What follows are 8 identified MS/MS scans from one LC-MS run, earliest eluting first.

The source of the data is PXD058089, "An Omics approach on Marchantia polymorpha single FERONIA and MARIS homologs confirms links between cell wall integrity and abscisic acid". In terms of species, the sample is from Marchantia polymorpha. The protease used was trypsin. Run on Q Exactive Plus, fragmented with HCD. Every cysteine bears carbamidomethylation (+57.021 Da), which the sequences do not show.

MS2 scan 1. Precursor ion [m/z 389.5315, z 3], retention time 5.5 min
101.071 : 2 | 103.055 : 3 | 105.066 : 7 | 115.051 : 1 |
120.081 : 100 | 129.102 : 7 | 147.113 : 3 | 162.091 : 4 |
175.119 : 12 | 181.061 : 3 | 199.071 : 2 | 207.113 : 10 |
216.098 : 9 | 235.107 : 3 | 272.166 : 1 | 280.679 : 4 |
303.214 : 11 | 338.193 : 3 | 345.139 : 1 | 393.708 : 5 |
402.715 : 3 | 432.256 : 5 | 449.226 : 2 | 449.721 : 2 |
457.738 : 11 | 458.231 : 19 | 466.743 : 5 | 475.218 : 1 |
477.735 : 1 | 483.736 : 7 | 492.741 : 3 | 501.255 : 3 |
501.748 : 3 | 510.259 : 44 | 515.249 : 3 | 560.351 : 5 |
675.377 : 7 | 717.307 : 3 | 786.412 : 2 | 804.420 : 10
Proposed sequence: FSQEDKEKR (prob. 99%)
Mods: none; Calculated mass: 1165.5728 Da; Measured neutral mass: 1165.573 Da; Residues whose order the peaks leave open: none
Fragment assignments:
101.071 : 2 = Imm-Q | 103.055 : 3 = ? | 105.066 : 7 = ? | 115.051 : 1 = ? |
120.081 : 100 = Imm-F | 129.102 : 7 = ? | 147.113 : 3 = ? | 162.091 : 4 = ? |
175.119 : 12 = y1 | 181.061 : 3 = ? | 199.071 : 2 = ? | 207.113 : 10 = a2 |
216.098 : 9 = int SQ | 235.107 : 3 = b2 | 272.166 : 1 = y4-NH3^2 | 280.679 : 4 = y4^2 |
303.214 : 11 = y2 | 338.193 : 3 = y5^2 | 345.139 : 1 = int SQE | 393.708 : 5 = y6-H2O^2 |
402.715 : 3 = y6^2 | 432.256 : 5 = y3 | 449.226 : 2 = ? | 449.721 : 2 = ? |
457.738 : 11 = y7-H2O^2 | 458.231 : 19 = y7-NH3^2 | 466.743 : 5 = y7^2 | 475.218 : 1 = ? |
477.735 : 1 = ? | 483.736 : 7 = ? | 492.741 : 3 = ? | 501.255 : 3 = y8-H2O^2 |
501.748 : 3 = y8-NH3^2 | 510.259 : 44 = y8^2 | 515.249 : 3 = ? | 560.351 : 5 = y4 |
675.377 : 7 = y5 | 717.307 : 3 = ? | 786.412 : 2 = y6-H2O | 804.420 : 10 = y6

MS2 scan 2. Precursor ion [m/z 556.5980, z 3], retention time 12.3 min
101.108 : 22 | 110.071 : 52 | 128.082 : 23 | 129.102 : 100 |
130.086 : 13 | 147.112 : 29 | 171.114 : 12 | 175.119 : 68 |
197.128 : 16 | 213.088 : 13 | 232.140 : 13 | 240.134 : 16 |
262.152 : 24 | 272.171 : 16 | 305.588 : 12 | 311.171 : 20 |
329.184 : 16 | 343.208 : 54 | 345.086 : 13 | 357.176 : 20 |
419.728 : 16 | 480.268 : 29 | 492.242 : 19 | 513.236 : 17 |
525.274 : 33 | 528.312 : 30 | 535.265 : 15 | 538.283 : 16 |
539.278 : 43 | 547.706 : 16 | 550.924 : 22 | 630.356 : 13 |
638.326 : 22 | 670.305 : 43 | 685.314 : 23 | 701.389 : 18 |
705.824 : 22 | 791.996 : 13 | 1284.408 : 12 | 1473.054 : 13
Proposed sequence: KEAPDGSPTM[Oxidation]SAHPAR (prob. 90%)
Mods: oxidation on M10; Calculated mass: 1666.7733 Da; Measured neutral mass: 1666.772 Da; Residues whose order the peaks leave open: K1-E2, P4-S7, P8-A12, P14-A15
Fragment assignments:
101.108 : 22 = a1 | 110.071 : 52 = Imm-H | 128.082 : 23 = ? | 129.102 : 100 = ? |
130.086 : 13 = ? | 147.112 : 29 = ? | 171.114 : 12 = ? | 175.119 : 68 = y1 |
197.128 : 16 = ? | 213.088 : 13 = int PD | 232.140 : 13 = ? | 240.134 : 16 = b2-H2O |
262.152 : 24 = ? | 272.171 : 16 = ? | 305.588 : 12 = ? | 311.171 : 20 = b3-H2O |
329.184 : 16 = b3 | 343.208 : 54 = y3 | 345.086 : 13 = ? | 357.176 : 20 = ? |
419.728 : 16 = ? | 480.268 : 29 = y4 | 492.242 : 19 = y9^2 | 513.236 : 17 = ? |
525.274 : 33 = ? | 528.312 : 30 = ? | 535.265 : 15 = precursor-CH4SO^3 | 538.283 : 16 = ? |
539.278 : 43 = ? | 547.706 : 16 = ? | 550.924 : 22 = precursor-NH3^3 | 630.356 : 13 = ? |
638.326 : 22 = ? | 670.305 : 43 = y13^2 | 685.314 : 23 = b7 | 701.389 : 18 = ? |
705.824 : 22 = y14^2 | 791.996 : 13 = ? | 1284.408 : 12 = ? | 1473.054 : 13 = ?

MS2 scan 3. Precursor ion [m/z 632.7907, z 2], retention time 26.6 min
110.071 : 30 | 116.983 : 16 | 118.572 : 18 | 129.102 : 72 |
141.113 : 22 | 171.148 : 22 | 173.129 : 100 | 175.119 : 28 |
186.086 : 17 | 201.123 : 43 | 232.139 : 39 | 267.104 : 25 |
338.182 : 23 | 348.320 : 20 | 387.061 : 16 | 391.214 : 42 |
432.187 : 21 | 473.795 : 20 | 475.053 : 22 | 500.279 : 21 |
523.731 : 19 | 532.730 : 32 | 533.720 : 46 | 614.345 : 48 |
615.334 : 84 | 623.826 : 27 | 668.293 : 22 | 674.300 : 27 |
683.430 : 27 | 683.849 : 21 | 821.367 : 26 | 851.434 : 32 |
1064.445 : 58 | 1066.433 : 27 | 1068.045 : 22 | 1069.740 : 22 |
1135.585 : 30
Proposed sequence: TVENFTTHCR (prob. 90%)
Mods: only the fixed ones; Calculated mass: 1263.5666 Da; Measured neutral mass: 1263.567 Da; Residues whose order the peaks leave open: T1-V2, E3-N4, T6-C9
Fragment assignments:
110.071 : 30 = Imm-H | 116.983 : 16 = ? | 118.572 : 18 = ? | 129.102 : 72 = ? |
141.113 : 22 = ? | 171.148 : 22 = ? | 173.129 : 100 = a2 | 175.119 : 28 = y1 |
186.086 : 17 = ? | 201.123 : 43 = b2 | 232.139 : 39 = ? | 267.104 : 25 = ? |
338.182 : 23 = ? | 348.320 : 20 = ? | 387.061 : 16 = ? | 391.214 : 42 = ? |
432.187 : 21 = ? | 473.795 : 20 = ? | 475.053 : 22 = ? | 500.279 : 21 = ? |
523.731 : 19 = y8-H2O^2 | 532.730 : 32 = y8^2 | 533.720 : 46 = ? | 614.345 : 48 = ? |
615.334 : 84 = ? | 623.826 : 27 = ? | 668.293 : 22 = ? | 674.300 : 27 = y5 |
683.430 : 27 = ? | 683.849 : 21 = ? | 821.367 : 26 = y6 | 851.434 : 32 = ? |
1064.445 : 58 = y8 | 1066.433 : 27 = ? | 1068.045 : 22 = ? | 1069.740 : 22 = ? |
1135.585 : 30 = ?

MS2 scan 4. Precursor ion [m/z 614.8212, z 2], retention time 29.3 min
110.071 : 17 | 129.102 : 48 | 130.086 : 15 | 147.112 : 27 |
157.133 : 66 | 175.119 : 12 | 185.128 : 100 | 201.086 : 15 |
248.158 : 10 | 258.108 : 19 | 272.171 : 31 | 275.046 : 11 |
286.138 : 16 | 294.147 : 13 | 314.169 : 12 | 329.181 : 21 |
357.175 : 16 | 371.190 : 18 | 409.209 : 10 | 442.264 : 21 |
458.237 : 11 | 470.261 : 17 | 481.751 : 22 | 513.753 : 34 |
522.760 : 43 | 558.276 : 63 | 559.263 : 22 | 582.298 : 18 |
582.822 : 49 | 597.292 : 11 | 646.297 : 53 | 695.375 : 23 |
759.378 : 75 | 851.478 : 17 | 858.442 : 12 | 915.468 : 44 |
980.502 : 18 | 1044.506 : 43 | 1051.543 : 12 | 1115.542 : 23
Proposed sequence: IAEGVLSHQM[Oxidation]K (prob. 99%)
Mods: oxidation on M10; Calculated mass: 1227.6282 Da; Measured neutral mass: 1227.628 Da; Residues whose order the peaks leave open: H8-Q9
Fragment assignments:
110.071 : 17 = Imm-H | 129.102 : 48 = y1-H2O | 130.086 : 15 = y1-NH3 | 147.112 : 27 = y1 |
157.133 : 66 = a2 | 175.119 : 12 = ? | 185.128 : 100 = b2 | 201.086 : 15 = int AE |
248.158 : 10 = ? | 258.108 : 19 = int AEG | 272.171 : 31 = ? | 275.046 : 11 = ? |
286.138 : 16 = int EGV | 294.147 : 13 = y2 | 314.169 : 12 = b3 | 329.181 : 21 = ? |
357.175 : 16 = int AEGV | 371.190 : 18 = b4 | 409.209 : 10 = ? | 442.264 : 21 = a5 |
458.237 : 11 = y8^2 | 470.261 : 17 = b5 | 481.751 : 22 = ? | 513.753 : 34 = y9-H2O^2 |
522.760 : 43 = y9^2 | 558.276 : 63 = y10^2 | 559.263 : 22 = y4 | 582.298 : 18 = y5-CH4SO |
582.822 : 49 = precursor-CH4SO^2 | 597.292 : 11 = ? | 646.297 : 53 = y5 | 695.375 : 23 = ? |
759.378 : 75 = y6 | 851.478 : 17 = ? | 858.442 : 12 = y7 | 915.468 : 44 = y8 |
980.502 : 18 = ? | 1044.506 : 43 = y9 | 1051.543 : 12 = y10-CH4SO | 1115.542 : 23 = y10

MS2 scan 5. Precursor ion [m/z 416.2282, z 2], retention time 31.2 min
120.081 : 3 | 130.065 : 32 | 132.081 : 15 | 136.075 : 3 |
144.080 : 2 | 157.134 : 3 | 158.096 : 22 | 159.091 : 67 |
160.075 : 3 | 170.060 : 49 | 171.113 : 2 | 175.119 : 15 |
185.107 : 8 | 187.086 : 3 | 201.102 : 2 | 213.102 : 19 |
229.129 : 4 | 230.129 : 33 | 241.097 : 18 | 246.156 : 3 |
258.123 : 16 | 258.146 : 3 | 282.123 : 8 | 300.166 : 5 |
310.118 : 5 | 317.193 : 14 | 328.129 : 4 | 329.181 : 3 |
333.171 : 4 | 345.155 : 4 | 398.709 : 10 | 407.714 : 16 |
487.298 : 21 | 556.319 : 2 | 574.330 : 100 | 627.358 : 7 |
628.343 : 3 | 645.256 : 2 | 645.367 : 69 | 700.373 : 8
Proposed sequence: WASAVAAR (prob. 99%)
Mods: none; Calculated mass: 830.4399 Da; Measured neutral mass: 830.442 Da; Residues whose order the peaks leave open: A4-V5
Fragment assignments:
120.081 : 3 = ? | 130.065 : 32 = ? | 132.081 : 15 = ? | 136.075 : 3 = ? |
144.080 : 2 = ? | 157.134 : 3 = ? | 158.096 : 22 = ? | 159.091 : 67 = Imm-W |
160.075 : 3 = ? | 170.060 : 49 = ? | 171.113 : 2 = int AV | 175.119 : 15 = y1 |
185.107 : 8 = ? | 187.086 : 3 = ? | 201.102 : 2 = ? | 213.102 : 19 = ? |
229.129 : 4 = y2-NH3 | 230.129 : 33 = a2 | 241.097 : 18 = ? | 246.156 : 3 = y2 |
258.123 : 16 = b2 | 258.146 : 3 = int SAV | 282.123 : 8 = ? | 300.166 : 5 = y3-NH3 |
310.118 : 5 = ? | 317.193 : 14 = y3 | 328.129 : 4 = ? | 329.181 : 3 = int ASAV |
333.171 : 4 = ? | 345.155 : 4 = b3 | 398.709 : 10 = ? | 407.714 : 16 = precursor-NH3^2 |
487.298 : 21 = y5 | 556.319 : 2 = y6-H2O | 574.330 : 100 = y6 | 627.358 : 7 = y7-H2O |
628.343 : 3 = y7-NH3 | 645.256 : 2 = ? | 645.367 : 69 = y7 | 700.373 : 8 = ?

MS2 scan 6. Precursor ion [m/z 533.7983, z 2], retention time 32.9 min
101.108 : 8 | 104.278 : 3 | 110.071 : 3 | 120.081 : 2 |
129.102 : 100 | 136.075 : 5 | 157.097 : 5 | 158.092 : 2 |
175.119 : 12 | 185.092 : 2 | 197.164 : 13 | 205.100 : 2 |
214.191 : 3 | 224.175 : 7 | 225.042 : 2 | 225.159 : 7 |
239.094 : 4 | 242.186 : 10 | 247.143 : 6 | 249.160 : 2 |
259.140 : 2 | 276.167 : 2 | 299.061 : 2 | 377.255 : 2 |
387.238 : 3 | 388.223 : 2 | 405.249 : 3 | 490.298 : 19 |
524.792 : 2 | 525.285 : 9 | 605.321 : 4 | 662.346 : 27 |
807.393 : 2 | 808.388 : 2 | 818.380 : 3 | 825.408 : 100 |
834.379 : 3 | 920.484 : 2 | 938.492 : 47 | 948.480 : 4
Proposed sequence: KLYGDTLTR (prob. 99%)
Mods: none; Calculated mass: 1065.5819 Da; Measured neutral mass: 1065.582 Da; Residues whose order the peaks leave open: T6-L7
Fragment assignments:
101.108 : 8 = a1 | 104.278 : 3 = ? | 110.071 : 3 = ? | 120.081 : 2 = ? |
129.102 : 100 = ? | 136.075 : 5 = Imm-Y | 157.097 : 5 = ? | 158.092 : 2 = y1-NH3 |
175.119 : 12 = y1 | 185.092 : 2 = ? | 197.164 : 13 = ? | 205.100 : 2 = ? |
214.191 : 3 = a2 | 224.175 : 7 = b2-H2O | 225.042 : 2 = ? | 225.159 : 7 = b2-NH3 |
239.094 : 4 = ? | 242.186 : 10 = b2 | 247.143 : 6 = ? | 249.160 : 2 = ? |
259.140 : 2 = y2-NH3 | 276.167 : 2 = y2 | 299.061 : 2 = ? | 377.255 : 2 = a3 |
387.238 : 3 = b3-H2O | 388.223 : 2 = b3-NH3 | 405.249 : 3 = b3 | 490.298 : 19 = y4 |
524.792 : 2 = precursor-H2O^2 | 525.285 : 9 = precursor-NH3^2 | 605.321 : 4 = y5 | 662.346 : 27 = y6 |
807.393 : 2 = y7-H2O | 808.388 : 2 = y7-NH3 | 818.380 : 3 = ? | 825.408 : 100 = y7 |
834.379 : 3 = ? | 920.484 : 2 = y8-H2O | 938.492 : 47 = y8 | 948.480 : 4 = ?

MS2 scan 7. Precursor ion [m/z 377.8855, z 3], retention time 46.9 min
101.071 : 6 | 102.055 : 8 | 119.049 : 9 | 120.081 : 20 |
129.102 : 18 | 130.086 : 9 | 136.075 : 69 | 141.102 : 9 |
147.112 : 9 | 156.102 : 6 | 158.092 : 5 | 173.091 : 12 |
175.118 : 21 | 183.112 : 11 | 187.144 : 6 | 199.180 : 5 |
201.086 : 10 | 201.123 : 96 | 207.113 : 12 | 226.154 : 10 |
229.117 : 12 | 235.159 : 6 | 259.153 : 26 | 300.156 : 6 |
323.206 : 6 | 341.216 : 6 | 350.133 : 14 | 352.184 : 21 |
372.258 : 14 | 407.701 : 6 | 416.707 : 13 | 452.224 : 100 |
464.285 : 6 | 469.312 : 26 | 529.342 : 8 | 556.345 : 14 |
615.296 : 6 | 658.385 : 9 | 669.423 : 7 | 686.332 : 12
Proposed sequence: YADLLSPPKK (prob. 99%)
Mods: none; Calculated mass: 1130.6336 Da; Measured neutral mass: 1130.635 Da; Residues whose order the peaks leave open: Y1-D3, P8-K9
Fragment assignments:
101.071 : 6 = ? | 102.055 : 8 = ? | 119.049 : 9 = ? | 120.081 : 20 = ? |
129.102 : 18 = y1-H2O | 130.086 : 9 = y1-NH3 | 136.075 : 69 = Imm-Y | 141.102 : 9 = ? |
147.112 : 9 = y1 | 156.102 : 6 = ? | 158.092 : 5 = ? | 173.091 : 12 = ? |
175.118 : 21 = ? | 183.112 : 11 = ? | 187.144 : 6 = ? | 199.180 : 5 = ? |
201.086 : 10 = ? | 201.123 : 96 = ? | 207.113 : 12 = a2 | 226.154 : 10 = ? |
229.117 : 12 = ? | 235.159 : 6 = y4^2 | 259.153 : 26 = ? | 300.156 : 6 = int ADL |
323.206 : 6 = int PPK | 341.216 : 6 = ? | 350.133 : 14 = b3 | 352.184 : 21 = ? |
372.258 : 14 = y3 | 407.701 : 6 = ? | 416.707 : 13 = ? | 452.224 : 100 = ? |
464.285 : 6 = ? | 469.312 : 26 = y4 | 529.342 : 8 = ? | 556.345 : 14 = y5 |
615.296 : 6 = ? | 658.385 : 9 = ? | 669.423 : 7 = y6 | 686.332 : 12 = ?

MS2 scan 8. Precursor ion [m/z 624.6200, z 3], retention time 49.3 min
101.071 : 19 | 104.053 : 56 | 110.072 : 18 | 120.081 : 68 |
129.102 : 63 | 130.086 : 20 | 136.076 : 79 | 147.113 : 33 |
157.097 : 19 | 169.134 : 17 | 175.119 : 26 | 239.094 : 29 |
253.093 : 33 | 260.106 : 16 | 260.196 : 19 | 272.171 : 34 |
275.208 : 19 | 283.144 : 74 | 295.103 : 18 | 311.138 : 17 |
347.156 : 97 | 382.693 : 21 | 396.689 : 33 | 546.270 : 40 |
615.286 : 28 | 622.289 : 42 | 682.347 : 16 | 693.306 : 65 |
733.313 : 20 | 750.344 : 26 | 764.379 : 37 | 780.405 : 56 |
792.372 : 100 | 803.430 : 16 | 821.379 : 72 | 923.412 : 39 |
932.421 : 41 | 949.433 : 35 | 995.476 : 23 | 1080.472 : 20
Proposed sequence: M[Oxidation]REIM[Oxidation]VMQAQSCDLK (prob. 99%)
Mods: oxidation on M1 and oxidation on M5; Calculated mass: 1870.8409 Da; Measured neutral mass: 1870.838 Da; Residues whose order the peaks leave open: M1-I4, S11-D13
Fragment assignments:
101.071 : 19 = Imm-Q | 104.053 : 56 = Imm-M | 110.072 : 18 = ? | 120.081 : 68 = ? |
129.102 : 63 = y1-H2O | 130.086 : 20 = y1-NH3 | 136.076 : 79 = ? | 147.113 : 33 = y1 |
157.097 : 19 = ? | 169.134 : 17 = ? | 175.119 : 26 = ? | 239.094 : 29 = ? |
253.093 : 33 = ? | 260.106 : 16 = int MQ | 260.196 : 19 = y2 | 272.171 : 34 = ? |
275.208 : 19 = ? | 283.144 : 74 = ? | 295.103 : 18 = ? | 311.138 : 17 = ? |
347.156 : 97 = b5^2 | 382.693 : 21 = ? | 396.689 : 33 = b6^2 | 546.270 : 40 = b4 |
615.286 : 28 = ? | 622.289 : 42 = y5 | 682.347 : 16 = ? | 693.306 : 65 = b5 |
733.313 : 20 = y6-NH3 | 750.344 : 26 = y6 | 764.379 : 37 = a6 | 780.405 : 56 = ? |
792.372 : 100 = b6 | 803.430 : 16 = ? | 821.379 : 72 = y7 | 923.412 : 39 = b7 |
932.421 : 41 = ? | 949.433 : 35 = y8 | 995.476 : 23 = ? | 1080.472 : 20 = y9